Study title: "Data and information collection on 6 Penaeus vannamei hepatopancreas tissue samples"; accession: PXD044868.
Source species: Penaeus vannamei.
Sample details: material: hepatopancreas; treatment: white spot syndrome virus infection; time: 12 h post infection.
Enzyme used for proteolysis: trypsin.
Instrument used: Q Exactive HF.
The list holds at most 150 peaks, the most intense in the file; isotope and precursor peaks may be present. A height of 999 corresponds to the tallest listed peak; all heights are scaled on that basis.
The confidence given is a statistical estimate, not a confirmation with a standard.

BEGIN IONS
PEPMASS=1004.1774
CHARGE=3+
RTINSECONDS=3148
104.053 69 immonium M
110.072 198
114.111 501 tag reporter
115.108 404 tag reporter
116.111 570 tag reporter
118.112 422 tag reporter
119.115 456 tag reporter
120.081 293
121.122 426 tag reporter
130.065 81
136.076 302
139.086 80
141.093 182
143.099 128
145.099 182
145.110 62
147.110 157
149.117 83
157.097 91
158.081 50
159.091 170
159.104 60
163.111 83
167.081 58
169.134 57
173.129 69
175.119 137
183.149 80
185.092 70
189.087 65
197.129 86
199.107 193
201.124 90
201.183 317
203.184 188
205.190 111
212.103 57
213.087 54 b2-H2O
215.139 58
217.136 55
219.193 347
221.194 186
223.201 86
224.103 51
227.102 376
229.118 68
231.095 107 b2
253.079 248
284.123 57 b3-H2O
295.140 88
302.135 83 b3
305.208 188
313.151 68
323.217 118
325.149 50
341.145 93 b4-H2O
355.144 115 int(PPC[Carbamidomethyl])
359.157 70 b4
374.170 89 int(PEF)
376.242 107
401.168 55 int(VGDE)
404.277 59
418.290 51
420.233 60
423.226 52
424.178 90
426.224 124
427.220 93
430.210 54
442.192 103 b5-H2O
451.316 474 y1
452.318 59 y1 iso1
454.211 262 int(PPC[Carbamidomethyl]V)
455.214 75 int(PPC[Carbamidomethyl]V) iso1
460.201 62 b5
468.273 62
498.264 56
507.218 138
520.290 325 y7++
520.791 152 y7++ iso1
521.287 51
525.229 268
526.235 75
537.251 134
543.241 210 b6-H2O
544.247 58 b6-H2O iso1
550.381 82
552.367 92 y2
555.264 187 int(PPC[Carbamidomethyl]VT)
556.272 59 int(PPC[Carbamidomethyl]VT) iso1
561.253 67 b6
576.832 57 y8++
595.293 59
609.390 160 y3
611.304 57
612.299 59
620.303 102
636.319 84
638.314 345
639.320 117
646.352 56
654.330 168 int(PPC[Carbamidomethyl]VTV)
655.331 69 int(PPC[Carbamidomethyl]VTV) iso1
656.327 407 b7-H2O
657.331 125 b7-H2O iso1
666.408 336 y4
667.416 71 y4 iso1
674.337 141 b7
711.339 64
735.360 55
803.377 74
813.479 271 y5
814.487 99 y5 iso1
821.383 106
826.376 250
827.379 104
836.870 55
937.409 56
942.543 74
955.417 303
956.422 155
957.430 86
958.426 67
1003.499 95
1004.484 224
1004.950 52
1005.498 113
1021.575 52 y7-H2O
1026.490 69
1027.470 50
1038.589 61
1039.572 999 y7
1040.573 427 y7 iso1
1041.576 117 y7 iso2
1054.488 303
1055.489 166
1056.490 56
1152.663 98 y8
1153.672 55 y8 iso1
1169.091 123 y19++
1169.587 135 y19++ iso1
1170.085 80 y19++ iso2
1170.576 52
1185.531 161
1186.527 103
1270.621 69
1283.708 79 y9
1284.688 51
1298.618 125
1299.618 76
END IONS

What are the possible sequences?
TEAGTTIPPC[Carbamidomethyl]VTVGDEVMLPEFGGTK[iTRAQ8plex]
Reliability: 0.99
Close rivals: none found

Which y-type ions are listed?
y1, y2, y3, y4, y5, y7, y8, y9 and y19.